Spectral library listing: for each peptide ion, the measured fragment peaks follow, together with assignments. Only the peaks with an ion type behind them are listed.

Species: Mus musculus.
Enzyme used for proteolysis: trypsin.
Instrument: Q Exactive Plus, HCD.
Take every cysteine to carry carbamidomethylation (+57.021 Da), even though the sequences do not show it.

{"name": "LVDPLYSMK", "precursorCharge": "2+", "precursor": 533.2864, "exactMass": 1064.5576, "m_z": [84.081,86.097,104.053,129.102,130.086,136.075,147.112,183.148,185.164,211.143,213.159,326.170,365.185,528.245,738.383,853.411], "relInt": [1981,9999,720,2451,828,1402,1426,521,4816,499,1048,577,721,1035,2824,1739], "annotation": ["Imm-K-NH3","Imm-L/I","Imm-M","y1-H2O","y1-NH3","Imm-Y","y1","internal PL-CO","a2","internal PL","b2","internal DPL","y3","y4","y6","y7"]}
Estimated probability: 99%